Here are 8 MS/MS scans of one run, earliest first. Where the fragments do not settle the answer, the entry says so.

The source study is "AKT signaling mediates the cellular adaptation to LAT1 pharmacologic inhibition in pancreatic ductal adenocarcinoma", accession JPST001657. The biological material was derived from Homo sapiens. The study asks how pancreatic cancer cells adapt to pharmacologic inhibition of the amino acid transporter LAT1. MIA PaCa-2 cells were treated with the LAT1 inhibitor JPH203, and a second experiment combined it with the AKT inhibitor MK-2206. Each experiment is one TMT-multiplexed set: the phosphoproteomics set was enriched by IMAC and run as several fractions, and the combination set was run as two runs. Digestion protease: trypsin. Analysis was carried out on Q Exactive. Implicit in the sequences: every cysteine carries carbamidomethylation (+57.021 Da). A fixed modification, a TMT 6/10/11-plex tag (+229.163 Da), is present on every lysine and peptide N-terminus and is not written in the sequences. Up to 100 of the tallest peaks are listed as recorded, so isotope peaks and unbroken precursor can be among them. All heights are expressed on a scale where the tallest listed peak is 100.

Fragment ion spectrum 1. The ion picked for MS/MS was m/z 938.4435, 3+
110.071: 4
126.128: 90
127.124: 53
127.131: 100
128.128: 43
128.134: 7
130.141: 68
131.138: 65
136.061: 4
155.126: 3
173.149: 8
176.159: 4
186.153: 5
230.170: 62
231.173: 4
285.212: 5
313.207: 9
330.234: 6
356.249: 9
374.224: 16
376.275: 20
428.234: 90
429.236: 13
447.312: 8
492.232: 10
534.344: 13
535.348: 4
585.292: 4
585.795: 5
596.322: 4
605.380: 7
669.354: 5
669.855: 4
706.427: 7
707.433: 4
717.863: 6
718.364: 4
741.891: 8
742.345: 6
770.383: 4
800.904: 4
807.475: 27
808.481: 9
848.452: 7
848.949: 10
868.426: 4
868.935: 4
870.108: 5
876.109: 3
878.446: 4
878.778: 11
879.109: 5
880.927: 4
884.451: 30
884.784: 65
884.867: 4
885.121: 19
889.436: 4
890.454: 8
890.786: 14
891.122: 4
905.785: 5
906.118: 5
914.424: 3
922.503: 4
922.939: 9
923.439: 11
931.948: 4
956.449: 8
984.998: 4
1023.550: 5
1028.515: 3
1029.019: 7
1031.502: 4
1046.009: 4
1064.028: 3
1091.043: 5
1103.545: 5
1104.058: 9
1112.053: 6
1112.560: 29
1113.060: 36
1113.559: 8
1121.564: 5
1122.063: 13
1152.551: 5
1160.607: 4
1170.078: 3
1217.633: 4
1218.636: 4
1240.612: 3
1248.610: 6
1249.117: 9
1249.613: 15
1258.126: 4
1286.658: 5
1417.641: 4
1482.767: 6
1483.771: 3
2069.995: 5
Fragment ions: immonium H = 110.071 | reporter ion = 126.128 | reporter ion = 127.124 | reporter ion = 127.131 | reporter ion = 128.128 | reporter ion = 128.134 | reporter ion = 130.141 | reporter ion = 131.138 | cleaved tag = 230.170 | cleaved tag iso1 = 231.173 | y1 = 376.275 | b2-64 = 428.234 | b2-64 iso1 = 429.236 | y2 = 447.312 | b2 = 492.232 | y3 = 534.344 | y3 iso1 = 535.348 | b4-64 = 596.322 | y4 = 605.380 | y5 = 706.427 | y5 iso1 = 707.433 | y13-98^2+ = 741.891 | y12^2+ = 742.345 | b6-64 = 770.383 | y6 = 807.475 | y6 iso1 = 808.481 | y15-98^2+ = 848.452 | y15-98^2+ iso1 = 848.949 | prec-98^3+ = 905.785 | prec-98^3+ iso1 = 906.118 | y7 = 922.503 | b8-64 = 956.449 | y18-98^2+ = 984.998 | y8 = 1023.550 | y19-98^2+ = 1028.515 | y19-98^2+ iso1 = 1029.019 | y20-98^2+ = 1064.028 | y21-98^2+ = 1112.560 | y21-98^2+ iso1 = 1113.060 | y21-98^2+ iso2 = 1113.559 | y21-18^2+ = 1152.551 | y9 = 1160.607 | y22-98^2+ = 1170.078 | y10 = 1217.633 | y10 iso1 = 1218.636 | y11-98 = 1286.658 | y13-98 = 1482.767 | y13-98 iso1 = 1483.771
Hits:
1. M(ox)DPASSGEGRPVS(ph)GHTDTTASAK (confident, 99%)
Theoretical neutral mass: 2812.3104 Da
Matched intensity: 68%
Protein match: G protein-regulated inducer of neurite outgrowth 1 (GPRIN1, Q7Z2K8)
Order not fixed by the main ion series: M1-D2, P3-P11, V12-S13

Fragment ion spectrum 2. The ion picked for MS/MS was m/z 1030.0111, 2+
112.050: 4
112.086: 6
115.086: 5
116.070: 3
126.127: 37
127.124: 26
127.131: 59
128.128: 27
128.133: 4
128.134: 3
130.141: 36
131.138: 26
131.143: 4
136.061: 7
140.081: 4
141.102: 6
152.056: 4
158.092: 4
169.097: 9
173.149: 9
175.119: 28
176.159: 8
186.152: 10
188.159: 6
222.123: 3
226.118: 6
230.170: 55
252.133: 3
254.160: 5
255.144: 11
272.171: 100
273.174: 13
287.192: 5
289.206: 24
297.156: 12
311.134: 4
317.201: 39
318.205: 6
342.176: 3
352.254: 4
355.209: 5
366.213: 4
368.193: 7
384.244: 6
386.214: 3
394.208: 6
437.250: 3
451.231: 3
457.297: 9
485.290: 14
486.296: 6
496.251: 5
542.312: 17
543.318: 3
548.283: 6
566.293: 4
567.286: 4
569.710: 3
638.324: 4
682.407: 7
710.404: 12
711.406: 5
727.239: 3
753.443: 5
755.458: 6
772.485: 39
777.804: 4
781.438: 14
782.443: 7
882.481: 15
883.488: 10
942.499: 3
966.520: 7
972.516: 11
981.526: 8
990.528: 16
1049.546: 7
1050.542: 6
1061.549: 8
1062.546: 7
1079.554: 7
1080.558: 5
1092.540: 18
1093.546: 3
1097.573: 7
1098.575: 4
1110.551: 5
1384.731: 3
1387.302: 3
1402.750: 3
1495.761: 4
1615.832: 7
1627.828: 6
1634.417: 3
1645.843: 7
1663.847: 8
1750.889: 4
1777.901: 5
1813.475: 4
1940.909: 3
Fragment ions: immonium R-17 = 112.086 | reporter ion = 126.127 | reporter ion = 127.124 | reporter ion = 127.131 | reporter ion = 128.128 | reporter ion = 128.133 | reporter ion = 128.134 | reporter ion = 130.141 | reporter ion = 131.138 | reporter ion = 131.143 | y1-17 = 158.092 | y1 = 175.119 | internal-PAG = 226.118 | cleaved tag = 230.170 | y2-18 = 254.160 | y2-17 = 255.144 | y2 = 272.171 | y2 iso1 = 273.174 | a1 = 289.206 | internal-PAQ = 297.156 | b1 = 317.201 | b1 iso1 = 318.205 | internal-AQAA = 342.176 | y3-98 = 355.209 | internal-PAQA = 368.193 | internal-PAGPA = 394.208 | a3 = 457.297 | b3 = 485.290 | b3 iso1 = 486.296 | internal-PAQAQ = 496.251 | b4 = 542.312 | b4 iso1 = 543.318 | internal-PAQAQA = 567.286 | a6 = 682.407 | b6 = 710.404 | b6 iso1 = 711.406 | a7 = 753.443 | b7 = 781.438 | b7 iso1 = 782.443 | b8 = 882.481 | b8 iso1 = 883.488 | y11-98 = 1079.554 | y11-98 iso1 = 1080.558
Hits:
1. SPAGPAATPAQAQAAST(ph)PR (fairly confident, 95%)
Theoretical neutral mass: 2058.0098 Da
Matched intensity: 66%
Protein match: Treacle protein (TCOF1, Q13428)
Order not fixed by the main ion series: P2-A3, P5-A6, P9-T17

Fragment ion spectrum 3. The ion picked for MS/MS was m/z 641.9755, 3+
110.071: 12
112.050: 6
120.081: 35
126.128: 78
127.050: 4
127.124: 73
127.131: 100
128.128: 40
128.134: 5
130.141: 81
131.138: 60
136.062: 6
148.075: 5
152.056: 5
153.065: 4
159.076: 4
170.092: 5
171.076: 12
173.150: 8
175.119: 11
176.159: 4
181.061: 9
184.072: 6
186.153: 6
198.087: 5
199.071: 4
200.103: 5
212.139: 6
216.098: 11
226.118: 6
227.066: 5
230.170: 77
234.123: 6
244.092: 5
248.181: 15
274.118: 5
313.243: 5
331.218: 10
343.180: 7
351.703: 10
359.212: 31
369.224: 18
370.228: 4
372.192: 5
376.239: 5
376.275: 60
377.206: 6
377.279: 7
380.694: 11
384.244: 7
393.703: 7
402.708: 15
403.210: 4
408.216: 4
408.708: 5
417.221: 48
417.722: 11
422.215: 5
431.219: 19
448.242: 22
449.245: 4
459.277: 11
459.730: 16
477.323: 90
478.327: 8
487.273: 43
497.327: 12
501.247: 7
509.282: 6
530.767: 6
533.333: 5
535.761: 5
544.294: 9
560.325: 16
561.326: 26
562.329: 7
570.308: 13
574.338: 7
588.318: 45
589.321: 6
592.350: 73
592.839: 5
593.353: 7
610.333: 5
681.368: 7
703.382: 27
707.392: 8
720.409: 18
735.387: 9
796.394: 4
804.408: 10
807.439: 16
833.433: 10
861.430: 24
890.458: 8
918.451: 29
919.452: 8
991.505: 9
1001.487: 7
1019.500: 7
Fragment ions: immonium F = 120.081 | reporter ion = 126.128 | reporter ion = 127.124 | reporter ion = 127.131 | reporter ion = 128.128 | reporter ion = 128.134 | reporter ion = 130.141 | reporter ion = 131.138 | internal-GT = 159.076 | internal-SQ-18 = 198.087 | internal-SQ = 216.098 | cleaved tag = 230.170 | internal-QD = 244.092 | a1 = 331.218 | y4-18^2+ = 351.703 | b1 = 359.212 | y1 = 376.275 | y1 iso1 = 377.279 | a2 = 459.277 | y2 = 477.323 | y2 iso1 = 478.327 | b2 = 487.273 | a3 = 560.325 | b3-18 = 570.308 | y3-18 = 574.338 | b3 = 588.318 | b3 iso1 = 589.321 | y3 = 592.350 | y3 iso1 = 593.353 | y4-17 = 703.382 | a4 = 707.392 | y4 = 720.409 | b4 = 735.387 | b5-98 = 804.408 | y5 = 807.439 | b6-98 = 861.430 | b7-98 = 918.451 | b7-98 iso1 = 919.452 | b8-98 = 1019.500
Hits:
1. EQTFS(ph)GGTSQDTK (confident, 99%)
Theoretical neutral mass: 1922.9028 Da
Matched intensity: 69%
Protein match: Thyroid hormone receptor-associated protein 3 (THRAP3, Q9Y2W1)
Order not fixed by the main ion series: S5-T8

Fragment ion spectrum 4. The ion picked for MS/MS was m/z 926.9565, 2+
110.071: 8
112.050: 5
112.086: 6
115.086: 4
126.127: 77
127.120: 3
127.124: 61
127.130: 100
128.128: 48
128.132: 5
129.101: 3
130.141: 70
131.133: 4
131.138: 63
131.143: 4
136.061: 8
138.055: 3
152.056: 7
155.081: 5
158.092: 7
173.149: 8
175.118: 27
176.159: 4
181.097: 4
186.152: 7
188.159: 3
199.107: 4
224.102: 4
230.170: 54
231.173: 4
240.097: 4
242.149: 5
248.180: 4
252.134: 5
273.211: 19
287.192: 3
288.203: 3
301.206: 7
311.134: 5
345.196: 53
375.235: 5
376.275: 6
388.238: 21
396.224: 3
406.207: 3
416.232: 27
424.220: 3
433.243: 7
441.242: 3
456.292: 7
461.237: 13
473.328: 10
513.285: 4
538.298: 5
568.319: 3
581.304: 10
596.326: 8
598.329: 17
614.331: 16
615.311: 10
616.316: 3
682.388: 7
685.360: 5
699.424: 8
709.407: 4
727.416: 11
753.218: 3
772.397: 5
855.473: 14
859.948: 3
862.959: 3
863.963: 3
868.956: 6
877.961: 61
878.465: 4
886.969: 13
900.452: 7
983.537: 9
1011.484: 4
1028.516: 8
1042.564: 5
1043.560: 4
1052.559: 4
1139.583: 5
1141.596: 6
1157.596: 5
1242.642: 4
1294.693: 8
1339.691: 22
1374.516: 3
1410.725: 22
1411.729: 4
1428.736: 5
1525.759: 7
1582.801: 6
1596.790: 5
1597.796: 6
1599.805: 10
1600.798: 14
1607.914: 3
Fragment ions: immonium R-17 = 112.086 | reporter ion = 126.127 | reporter ion = 127.120 | reporter ion = 127.124 | reporter ion = 127.130 | reporter ion = 128.128 | reporter ion = 128.132 | reporter ion = 130.141 | reporter ion = 131.133 | reporter ion = 131.138 | reporter ion = 131.143 | internal-PG = 155.081 | y1-17 = 158.092 | y1 = 175.118 | internal-PT-18 = 181.097 | internal-PT = 199.107 | cleaved tag = 230.170 | cleaved tag iso1 = 231.173 | internal-IQ = 242.149 | y2 = 288.203 | b1 = 345.196 | y3 = 375.235 | a2 = 388.238 | b2 = 416.232 | b3 = 513.285 | b4-18 = 596.326 | y6-98 = 598.329 | b4 = 614.331 | y7-98 = 685.360 | a5 = 699.424 | b5-18 = 709.407 | b5 = 727.416 | y8-98 = 772.397 | b6 = 855.473 | prec-98^2+ = 877.961 | prec-98^2+ iso1 = 878.465 | y9-98 = 900.452 | b7 = 983.537 | y10-98 = 1028.516 | b8-18 = 1052.559 | b9-18 = 1139.583 | y11-98 = 1141.596 | b9 = 1157.596 | y12-98 = 1242.642 | y13-98 = 1339.691 | y14-98 = 1410.725 | y14-98 iso1 = 1411.729
Hits:
1. DAPTIQQSSPGS(ph)SLR (leaning, 65%)
2. DAPTIQQSS(ph)PGSSLR (doubtful, 25%)
Too few site-determining ions to place the modification firmly.
Protein match: Sialidase-3 (NEU3, Q9UQ49)

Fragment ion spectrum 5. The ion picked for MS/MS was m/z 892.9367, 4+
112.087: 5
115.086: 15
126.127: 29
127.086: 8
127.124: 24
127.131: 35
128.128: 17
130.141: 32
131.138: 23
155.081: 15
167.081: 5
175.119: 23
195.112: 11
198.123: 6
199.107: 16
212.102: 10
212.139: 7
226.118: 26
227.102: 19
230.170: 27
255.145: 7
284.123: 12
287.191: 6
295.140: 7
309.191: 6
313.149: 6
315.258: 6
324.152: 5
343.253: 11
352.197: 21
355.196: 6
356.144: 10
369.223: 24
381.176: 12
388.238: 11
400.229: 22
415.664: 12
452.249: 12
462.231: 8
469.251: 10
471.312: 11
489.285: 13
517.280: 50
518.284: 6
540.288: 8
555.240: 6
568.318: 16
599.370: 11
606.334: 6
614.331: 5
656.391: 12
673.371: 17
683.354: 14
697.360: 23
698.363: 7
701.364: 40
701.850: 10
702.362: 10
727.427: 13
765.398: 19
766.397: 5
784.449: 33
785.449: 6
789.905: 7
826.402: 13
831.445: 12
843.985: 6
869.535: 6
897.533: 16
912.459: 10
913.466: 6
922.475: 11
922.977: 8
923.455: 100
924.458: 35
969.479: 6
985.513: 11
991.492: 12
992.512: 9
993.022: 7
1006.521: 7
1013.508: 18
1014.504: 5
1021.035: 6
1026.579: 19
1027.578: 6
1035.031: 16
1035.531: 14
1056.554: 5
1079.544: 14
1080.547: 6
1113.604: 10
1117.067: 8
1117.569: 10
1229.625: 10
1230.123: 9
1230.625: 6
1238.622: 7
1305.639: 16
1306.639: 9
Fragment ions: immonium R-17 = 112.087 | reporter ion = 126.127 | internal-PG-28 = 127.086 | reporter ion = 127.124 | reporter ion = 127.131 | reporter ion = 128.128 | reporter ion = 130.141 | reporter ion = 131.138 | internal-PG = 155.081 | y1 = 175.119 | internal-PP = 195.112 | internal-PQ-28 = 198.123 | internal-TP = 199.107 | internal-PGG = 212.102 | internal-PQ = 226.118 | internal-EP = 227.102 | cleaved tag = 230.170 | y2-17 = 255.145 | internal-PEG = 284.123 | b1 = 287.191 | internal-QPS-18 = 295.140 | internal-QPS = 313.149 | internal-PPE = 324.152 | y3-17 = 352.197 | internal-PEE = 356.144 | y3 = 369.223 | internal-GPPE = 381.176 | b2 = 388.238 | y8^2+ = 462.231 | internal-QPSR = 469.251 | a3 = 489.285 | b3 = 517.280 | b3 iso1 = 518.284 | internal-PEEAQ = 555.240 | y5 = 568.318 | b4 = 614.331 | a5 = 673.371 | b5-18 = 683.354 | y6 = 697.360 | y6 iso1 = 698.363 | b5 = 701.364 | y13^2+ = 701.850 | b5 iso1 = 702.362 | b14^2+ = 789.905 | y7 = 826.402 | b8 = 912.459 | b8 iso1 = 913.466 | b17-98^2+ = 922.475 | b17-98^2+ iso1 = 922.977 | y8 = 923.455 | y8 iso1 = 924.458 | a9 = 985.513 | b19-98^2+ = 1006.521 | b9 = 1013.508 | b9 iso1 = 1014.504 | b20-98^2+ = 1035.031 | b20-98^2+ iso1 = 1035.531 | y10 = 1079.544 | y10 iso1 = 1080.547 | y22-98^2+ = 1117.067 | y22-98^2+ iso1 = 1117.569 | y24-98^2+ = 1229.625 | y24-98^2+ iso1 = 1230.123 | y24-98^2+ iso2 = 1230.625 | b11 = 1238.622 | y12 = 1305.639 | y12 iso1 = 1306.639
Hits:
1. GTEPSPGGTPQPSRPVS(ph)PAGPPEGVPEEAQPPR (fairly confident, 95%)
Theoretical neutral mass: 3567.7198 Da
Matched intensity: 75%
Protein match: B-cell CLL/lymphoma 7 protein family member C (BCL7C, Q8WUZ0)
Order not fixed by the main ion series: P6-G8, P10-Q11, P12-R14, P15-G20, P22-E23, G24-V25, A29-Q30

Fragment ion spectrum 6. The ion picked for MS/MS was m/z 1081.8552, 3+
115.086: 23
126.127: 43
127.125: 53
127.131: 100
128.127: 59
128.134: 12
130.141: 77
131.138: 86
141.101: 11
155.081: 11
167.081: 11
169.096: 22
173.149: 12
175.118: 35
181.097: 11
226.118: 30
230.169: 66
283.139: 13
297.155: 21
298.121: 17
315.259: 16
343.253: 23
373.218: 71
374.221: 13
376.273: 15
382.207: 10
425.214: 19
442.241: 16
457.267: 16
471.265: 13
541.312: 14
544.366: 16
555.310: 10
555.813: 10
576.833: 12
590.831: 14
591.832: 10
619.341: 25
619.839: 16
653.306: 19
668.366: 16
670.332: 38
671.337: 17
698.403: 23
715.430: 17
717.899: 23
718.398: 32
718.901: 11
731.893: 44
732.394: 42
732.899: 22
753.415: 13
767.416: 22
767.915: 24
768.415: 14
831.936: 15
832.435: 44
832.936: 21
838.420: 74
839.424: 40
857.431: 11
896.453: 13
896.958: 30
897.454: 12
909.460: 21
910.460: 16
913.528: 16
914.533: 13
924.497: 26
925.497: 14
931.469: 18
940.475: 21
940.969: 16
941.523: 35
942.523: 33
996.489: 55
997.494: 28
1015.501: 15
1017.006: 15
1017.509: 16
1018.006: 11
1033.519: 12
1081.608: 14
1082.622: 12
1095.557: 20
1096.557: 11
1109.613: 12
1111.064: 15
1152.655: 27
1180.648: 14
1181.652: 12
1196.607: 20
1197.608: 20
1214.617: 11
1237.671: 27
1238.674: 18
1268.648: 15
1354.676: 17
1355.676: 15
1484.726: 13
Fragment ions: reporter ion = 126.127 | reporter ion = 127.125 | reporter ion = 127.131 | reporter ion = 128.127 | reporter ion = 128.134 | reporter ion = 130.141 | reporter ion = 131.138 | internal-PA-28 = 141.101 | internal-GP = 155.081 | internal-PA = 169.096 | y1 = 175.118 | internal-PQ = 226.118 | cleaved tag = 230.169 | internal-GPQ = 283.139 | internal-PQA = 297.155 | a1 = 315.259 | b1 = 343.253 | y3 = 373.218 | y3 iso1 = 374.221 | y4-98 = 442.241 | b6^2+ = 471.265 | b8^2+ = 555.310 | b8^2+ iso1 = 555.813 | b9^2+ = 590.831 | b10^2+ = 619.341 | b10^2+ iso1 = 619.839 | y6-98 = 670.332 | y6-98 iso1 = 671.337 | b4-17 = 698.403 | b4 = 715.430 | b12^2+ = 731.893 | b12^2+ iso1 = 732.394 | b12^2+ iso2 = 732.899 | b13^2+ = 767.416 | b13^2+ iso1 = 767.915 | b13^2+ iso2 = 768.415 | b14^2+ = 831.936 | y8-98 = 838.420 | y8-98 iso1 = 839.424 | b15^2+ = 896.453 | y9-98 = 909.460 | y9-98 iso1 = 910.460 | a6 = 913.528 | a6 iso1 = 914.533 | b6-17 = 924.497 | b6-17 iso1 = 925.497 | b6 = 941.523 | b6 iso1 = 942.523 | y10-98 = 996.489 | y10-98 iso1 = 997.494 | b18-18^2+ = 1017.006 | b18-18^2+ iso1 = 1017.509 | b18-18^2+ iso2 = 1018.006 | y11-98 = 1095.557 | y11-98 iso1 = 1096.557 | b8 = 1109.613 | a9 = 1152.655 | b9 = 1180.648 | b9 iso1 = 1181.652 | y12-98 = 1196.607 | y12-98 iso1 = 1197.608 | b10 = 1237.671 | b10 iso1 = 1238.674 | y14-98 = 1354.676 | y14-98 iso1 = 1355.676
Hits:
1. ISREPEPAAGPQAEESATVSAPAPMS(ph)PTR (confident, 99%)
Theoretical neutral mass: 3242.5482 Da
Matched intensity: 75%
Protein match: Sodium channel modifier 1 (SCNM1, Q9BWG6)
Order not fixed by the main ion series: S2-E4, P5-E6, P7-A8, P11-Q12, S16-S26, P27-T28

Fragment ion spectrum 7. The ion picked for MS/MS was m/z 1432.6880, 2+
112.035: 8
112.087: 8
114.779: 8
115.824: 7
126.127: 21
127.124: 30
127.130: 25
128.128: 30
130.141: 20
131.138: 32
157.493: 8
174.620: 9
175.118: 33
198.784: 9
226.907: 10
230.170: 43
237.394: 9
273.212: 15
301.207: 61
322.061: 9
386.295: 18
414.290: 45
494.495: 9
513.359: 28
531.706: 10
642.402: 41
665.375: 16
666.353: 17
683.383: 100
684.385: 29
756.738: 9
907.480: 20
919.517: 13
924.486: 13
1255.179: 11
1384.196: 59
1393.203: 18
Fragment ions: immonium R-17 = 112.087 | reporter ion = 126.127 | reporter ion = 127.124 | reporter ion = 127.130 | reporter ion = 128.128 | reporter ion = 130.141 | reporter ion = 131.138 | y1 = 175.118 | cleaved tag = 230.170 | a1 = 273.212 | b1 = 301.207 | a2 = 386.295 | b2 = 414.290 | b3 = 513.359 | b4 = 642.402 | y6-18 = 665.375 | y6-17 = 666.353 | y6 = 683.383 | y6 iso1 = 684.385 | y9 = 924.486
Hits:
1. ALVEFES(ph)NPEETREPGSPPSVQR (doubtful, 35%)
2. ALVEFESNPEET(ph)REPGSPPSVQR (doubtful, 25%)
3. ALVEFESNPEETREPGS(ph)PPSVQR (doubtful, 25%)
Too few site-determining ions to place the modification firmly.
Protein match: Coiled-coil domain-containing protein 86 (CCDC86, Q9H6F5)

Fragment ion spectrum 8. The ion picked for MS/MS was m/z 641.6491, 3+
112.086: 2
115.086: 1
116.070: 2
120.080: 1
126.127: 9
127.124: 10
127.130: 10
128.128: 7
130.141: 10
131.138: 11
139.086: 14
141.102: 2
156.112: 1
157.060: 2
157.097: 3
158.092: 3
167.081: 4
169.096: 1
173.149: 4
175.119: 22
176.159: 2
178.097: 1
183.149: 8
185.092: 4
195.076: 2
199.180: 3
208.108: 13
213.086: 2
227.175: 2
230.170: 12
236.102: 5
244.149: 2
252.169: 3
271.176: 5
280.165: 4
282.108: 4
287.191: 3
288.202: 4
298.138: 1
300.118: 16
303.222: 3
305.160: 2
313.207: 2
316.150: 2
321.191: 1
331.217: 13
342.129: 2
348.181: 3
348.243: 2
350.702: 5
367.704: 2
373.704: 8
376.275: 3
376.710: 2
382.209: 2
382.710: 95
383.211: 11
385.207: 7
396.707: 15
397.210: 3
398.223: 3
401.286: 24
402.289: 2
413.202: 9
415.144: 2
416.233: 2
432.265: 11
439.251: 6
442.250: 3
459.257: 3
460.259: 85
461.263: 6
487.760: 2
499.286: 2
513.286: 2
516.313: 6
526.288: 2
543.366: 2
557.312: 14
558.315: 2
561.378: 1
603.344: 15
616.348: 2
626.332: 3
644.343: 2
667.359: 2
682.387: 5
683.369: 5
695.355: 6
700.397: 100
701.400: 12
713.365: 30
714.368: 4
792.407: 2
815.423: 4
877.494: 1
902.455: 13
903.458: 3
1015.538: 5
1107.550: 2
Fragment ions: immonium R-17 = 112.086 | reporter ion = 126.127 | reporter ion = 127.124 | reporter ion = 127.130 | reporter ion = 128.128 | reporter ion = 130.141 | reporter ion = 131.138 | internal-PS-28 = 157.097 | y1-17 = 158.092 | internal-PS-18 = 167.081 | y1 = 175.119 | internal-PS = 185.092 | internal-II-28 = 199.180 | internal-DP = 213.086 | internal-II = 227.175 | cleaved tag = 230.170 | y2-17 = 271.176 | internal-SDP-18 = 282.108 | y2 = 288.202 | internal-LSD-18 = 298.138 | internal-SDP = 300.118 | a1 = 303.222 | internal-LSD = 316.150 | b1 = 331.217 | y6^2+ = 350.702 | y3 = 401.286 | y3 iso1 = 402.289 | internal-PLSD = 413.202 | internal-DPSD = 415.144 | a2 = 432.265 | b2-18 = 442.250 | b2 = 460.259 | b2 iso1 = 461.263 | y4-17 = 499.286 | y4 = 516.313 | internal-PSDII = 526.288 | b3 = 557.312 | b3 iso1 = 558.315 | y5 = 603.344 | a4 = 616.348 | b4-18 = 626.332 | b4 = 644.343 | y6-18 = 682.387 | y6-17 = 683.369 | y6 = 700.397 | y6 iso1 = 701.400 | b5-98 = 713.365 | b5-98 iso1 = 714.368 | y7 = 815.423 | y8 = 902.455 | y8 iso1 = 903.458 | y9 = 1015.538
Hits:
1. TEPSS(ph)PLSDPSDIIR (confident, 98%)
Theoretical neutral mass: 1921.9237 Da
Matched intensity: 67%
Protein match: Zinc finger and BTB domain-containing protein 21 (ZBTB21, Q9ULJ3)
Order not fixed by the main ion series: S5-P6